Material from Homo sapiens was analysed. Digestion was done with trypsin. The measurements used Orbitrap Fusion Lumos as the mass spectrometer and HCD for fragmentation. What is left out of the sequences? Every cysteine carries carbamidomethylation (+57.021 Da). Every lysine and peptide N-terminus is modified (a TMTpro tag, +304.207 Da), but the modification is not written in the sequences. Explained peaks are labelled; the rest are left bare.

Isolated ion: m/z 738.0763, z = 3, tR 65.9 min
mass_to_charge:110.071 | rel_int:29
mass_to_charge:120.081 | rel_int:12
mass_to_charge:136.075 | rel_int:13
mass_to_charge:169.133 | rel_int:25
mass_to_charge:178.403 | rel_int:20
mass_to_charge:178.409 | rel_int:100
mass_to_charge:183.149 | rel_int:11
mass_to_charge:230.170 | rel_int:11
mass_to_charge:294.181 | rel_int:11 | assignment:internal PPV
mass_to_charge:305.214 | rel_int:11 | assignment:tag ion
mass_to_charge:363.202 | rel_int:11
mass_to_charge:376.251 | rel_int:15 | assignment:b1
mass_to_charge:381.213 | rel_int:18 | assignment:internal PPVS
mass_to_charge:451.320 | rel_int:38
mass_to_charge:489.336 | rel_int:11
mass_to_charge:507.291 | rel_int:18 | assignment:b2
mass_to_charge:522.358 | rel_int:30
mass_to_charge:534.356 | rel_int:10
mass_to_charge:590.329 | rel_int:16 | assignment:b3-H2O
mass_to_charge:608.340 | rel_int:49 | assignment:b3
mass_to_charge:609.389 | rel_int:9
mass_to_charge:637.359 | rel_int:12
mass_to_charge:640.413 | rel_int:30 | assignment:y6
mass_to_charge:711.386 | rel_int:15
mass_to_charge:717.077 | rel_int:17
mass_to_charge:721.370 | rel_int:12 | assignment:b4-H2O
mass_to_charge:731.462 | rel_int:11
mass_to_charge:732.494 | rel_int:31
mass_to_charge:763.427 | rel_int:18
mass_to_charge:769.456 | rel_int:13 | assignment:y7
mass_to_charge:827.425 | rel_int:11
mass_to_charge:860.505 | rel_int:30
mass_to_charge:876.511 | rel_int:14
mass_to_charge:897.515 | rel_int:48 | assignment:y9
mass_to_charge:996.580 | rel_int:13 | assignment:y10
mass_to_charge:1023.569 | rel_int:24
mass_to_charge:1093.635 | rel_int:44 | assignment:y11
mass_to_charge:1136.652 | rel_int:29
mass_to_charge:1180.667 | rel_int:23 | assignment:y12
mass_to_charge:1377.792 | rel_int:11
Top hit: AMTMPPVSPVGAEGPVVLR - very strong
Modified residues: only the fixed ones; Mass error: -0.4 ppm; Backbone bonds with an ion: 9 of 18; Protein's organism: Homo sapiens; Neutral mass: 2211.207 Da; Order not fixed by the main ion series: M4-V7, G11-A12, G14-R19